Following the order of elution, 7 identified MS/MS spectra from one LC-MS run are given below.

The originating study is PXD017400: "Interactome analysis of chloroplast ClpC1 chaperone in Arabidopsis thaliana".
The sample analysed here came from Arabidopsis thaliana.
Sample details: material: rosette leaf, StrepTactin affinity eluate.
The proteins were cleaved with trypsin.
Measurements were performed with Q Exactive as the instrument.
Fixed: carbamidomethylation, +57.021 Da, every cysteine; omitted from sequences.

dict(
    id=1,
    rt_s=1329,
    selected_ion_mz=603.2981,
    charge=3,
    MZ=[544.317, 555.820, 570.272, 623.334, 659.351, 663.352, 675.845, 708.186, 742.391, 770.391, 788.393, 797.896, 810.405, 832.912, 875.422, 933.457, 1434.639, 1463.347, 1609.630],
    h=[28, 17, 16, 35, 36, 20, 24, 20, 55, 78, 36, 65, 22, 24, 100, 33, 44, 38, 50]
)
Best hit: SGPRPQFYSEDQQIR
ID confidence: fairly confident
Species: Arabidopsis thaliana
Marked peaks:
875.422 y7
770.391 b7
788.393 y6
659.351 y5
623.334 b6
933.457 b8
544.317 y4

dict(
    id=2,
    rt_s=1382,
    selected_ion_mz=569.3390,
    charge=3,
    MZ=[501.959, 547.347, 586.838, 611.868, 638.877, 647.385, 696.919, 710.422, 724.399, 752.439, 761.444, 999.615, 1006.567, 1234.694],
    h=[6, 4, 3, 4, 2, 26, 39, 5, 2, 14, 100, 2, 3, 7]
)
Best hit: AIEVAEKVRPVPEIR
ID confidence: fairly confident
Marked peaks:
761.444 y13++
696.919 y12++
647.385 y11++
752.439 y13-H2O++
710.422 y6
547.347 y9++
611.868 y10++
724.399 b7-NH3
638.877 y11-NH3++

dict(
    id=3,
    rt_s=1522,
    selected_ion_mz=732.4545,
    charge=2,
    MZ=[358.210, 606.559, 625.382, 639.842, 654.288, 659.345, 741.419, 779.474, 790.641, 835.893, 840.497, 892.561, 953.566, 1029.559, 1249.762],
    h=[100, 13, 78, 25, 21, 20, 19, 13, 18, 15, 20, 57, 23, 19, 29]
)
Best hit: ITPAKIVGVNIPKN
ID confidence: fairly confident
Marked peaks:
358.210 y3
625.382 y12++
1249.762 y12
953.566 y9
840.497 y8
741.419 y7

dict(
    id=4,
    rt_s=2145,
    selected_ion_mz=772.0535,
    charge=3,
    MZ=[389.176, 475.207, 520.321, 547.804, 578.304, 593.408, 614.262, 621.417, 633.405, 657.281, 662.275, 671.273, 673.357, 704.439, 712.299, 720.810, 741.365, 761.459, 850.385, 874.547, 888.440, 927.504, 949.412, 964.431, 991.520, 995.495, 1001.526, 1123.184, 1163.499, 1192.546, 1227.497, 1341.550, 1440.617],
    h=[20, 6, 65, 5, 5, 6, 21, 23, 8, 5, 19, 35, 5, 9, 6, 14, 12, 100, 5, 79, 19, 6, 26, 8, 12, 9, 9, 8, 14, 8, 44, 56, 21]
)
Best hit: M(ox)TEVNRSDYDNVIGALPYLK
ID confidence: fairly confident
Species: Arabidopsis thaliana
Marked peaks:
761.459 y7
874.547 y8
520.321 y4
1341.550 b11
1227.497 b10
671.273 b11++
949.412 b8
614.262 b10++
1440.617 b12
662.275 b11-H2O++
1163.499 b10-CH4SO
720.810 b12++
704.439 y6
633.405 y5
475.207 b8++
712.299 b12-NH3++

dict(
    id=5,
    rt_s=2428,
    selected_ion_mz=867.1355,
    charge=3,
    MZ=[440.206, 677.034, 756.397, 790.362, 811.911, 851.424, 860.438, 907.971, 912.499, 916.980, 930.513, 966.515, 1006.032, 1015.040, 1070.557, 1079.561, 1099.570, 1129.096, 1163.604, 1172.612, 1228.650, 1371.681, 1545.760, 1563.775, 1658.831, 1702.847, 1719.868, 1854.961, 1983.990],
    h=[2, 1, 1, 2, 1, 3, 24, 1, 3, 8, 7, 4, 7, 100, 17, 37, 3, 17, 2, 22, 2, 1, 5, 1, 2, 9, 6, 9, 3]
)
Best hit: AALSVEPVLPSFTEIDSGNLRIDR
ID confidence: fairly confident
Marked peaks:
1015.040 y18++
1079.561 y19++
860.438 y15++
1172.612 y21++
1070.557 y19-H2O++
1129.096 y20++
1702.847 y15-NH3
916.980 y16++
930.513 y8
1006.032 y18-H2O++
1719.868 y15
966.515 y17++
912.499 y8-H2O
851.424 y15-H2O++
1163.604 y21-H2O++
907.971 y16-H2O++
1371.681 y12-NH3
811.911 y14++

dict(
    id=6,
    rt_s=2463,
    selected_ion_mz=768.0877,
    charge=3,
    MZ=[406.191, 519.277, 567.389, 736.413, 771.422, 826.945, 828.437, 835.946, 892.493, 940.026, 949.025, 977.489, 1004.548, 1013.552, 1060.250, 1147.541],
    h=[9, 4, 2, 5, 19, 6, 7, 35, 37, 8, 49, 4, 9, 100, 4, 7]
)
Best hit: YIELLEAEIEELNRQVGRK
ID confidence: fairly confident
Marked peaks:
1013.552 y17++
949.025 y16++
892.493 y15++
835.946 y14++
771.422 y13++
1004.548 y17-H2O++
406.191 b3
940.026 y16-H2O++
826.945 y14-H2O++
519.277 b4

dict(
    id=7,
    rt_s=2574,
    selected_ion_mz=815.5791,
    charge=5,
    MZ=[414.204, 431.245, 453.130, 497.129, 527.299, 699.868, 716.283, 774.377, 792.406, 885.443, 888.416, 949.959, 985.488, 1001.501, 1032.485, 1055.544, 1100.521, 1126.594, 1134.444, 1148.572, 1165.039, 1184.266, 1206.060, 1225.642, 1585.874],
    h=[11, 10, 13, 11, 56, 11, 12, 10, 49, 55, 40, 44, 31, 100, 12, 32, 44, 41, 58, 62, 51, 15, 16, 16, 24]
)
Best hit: AEESTEGETEAVVENAVETEAEGEGEATVAAEEAKPPWK
ID confidence: fairly confident
Marked peaks:
1134.444 b11
527.299 y4
885.443 y17++
1165.039 y22++
792.406 y15++
1100.521 y21++
949.959 y18++
1126.594 y10
1055.544 y9
985.488 y19++
1225.642 y11
1206.060 y23-NH3++